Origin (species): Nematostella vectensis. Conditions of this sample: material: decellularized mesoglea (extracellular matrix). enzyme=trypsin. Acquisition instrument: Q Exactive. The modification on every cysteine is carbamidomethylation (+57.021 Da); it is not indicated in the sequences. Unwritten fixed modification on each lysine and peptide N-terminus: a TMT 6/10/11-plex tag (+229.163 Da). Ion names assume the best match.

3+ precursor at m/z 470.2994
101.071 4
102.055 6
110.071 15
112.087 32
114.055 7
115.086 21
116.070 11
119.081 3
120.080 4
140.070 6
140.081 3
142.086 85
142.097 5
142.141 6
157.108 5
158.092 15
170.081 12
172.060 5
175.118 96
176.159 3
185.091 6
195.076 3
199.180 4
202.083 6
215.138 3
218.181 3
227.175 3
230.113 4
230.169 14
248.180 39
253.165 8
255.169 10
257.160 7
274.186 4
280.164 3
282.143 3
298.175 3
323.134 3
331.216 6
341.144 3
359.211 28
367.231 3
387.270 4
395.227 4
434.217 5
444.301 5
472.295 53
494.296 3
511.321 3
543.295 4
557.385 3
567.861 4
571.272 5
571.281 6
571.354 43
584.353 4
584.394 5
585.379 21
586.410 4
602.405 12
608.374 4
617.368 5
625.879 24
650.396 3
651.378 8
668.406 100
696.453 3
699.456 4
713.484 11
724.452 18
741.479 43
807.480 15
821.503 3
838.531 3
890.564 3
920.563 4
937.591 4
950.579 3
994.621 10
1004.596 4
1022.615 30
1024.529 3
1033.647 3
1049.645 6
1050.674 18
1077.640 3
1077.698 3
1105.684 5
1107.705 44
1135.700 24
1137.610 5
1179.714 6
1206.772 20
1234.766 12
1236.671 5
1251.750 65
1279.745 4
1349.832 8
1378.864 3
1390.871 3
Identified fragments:
102.055: E immonium
112.087: R-NH3 immonium
157.108: y1-H2O+
158.092: y1-NH3+
175.118: y1+
185.091: int PS
199.180: int LI-CO
227.175: int LI
230.169: tag ion
257.160: y2-NH3+
274.186: y2+
280.164: int PSI-H2O
282.143: int PPS
298.175: int PSI
331.216: a1+
359.211: b1+
387.270: y3+
395.227: int PPSI
444.301: a2+
472.295: b2+
494.296: int PPSIV
557.385: a3+
571.354: y5+
585.379: b3+
650.396: y6-H2O+
651.378: y6-NH3+
668.406: y6+
713.484: a4+
724.452: b4-NH3+
741.479: b4+
807.480: y7-NH3+
821.503: b5-NH3+
838.531: b5+
920.563: y8-NH3+
937.591: y8+
994.621: a7+
1004.596: b7-H2O+
1022.615: b7+
1033.647: y9-NH3+
1050.674: y9+
1107.705: a8+
1135.700: b8+
1206.772: a9+
1234.766: b9+
Plausible peptides:
- ELIRPPSIVR - 0.99
Modifications: only the fixed ones
Formula: C61[13C]4H114N17[15N]O16
Calculated mass: 1407.8765 Da
Mass error: -0.1 ppm
Share of listed intensity explained: 60%
Bonds covered: 8 of 9
From protein: MHD domain-containing protein (NEMVEDRAFT_v1g190793, A7SKH6)
Protein positions: 132-141
Neutral mass: 1407.876 Da
Stretches of unproven order: P6-S7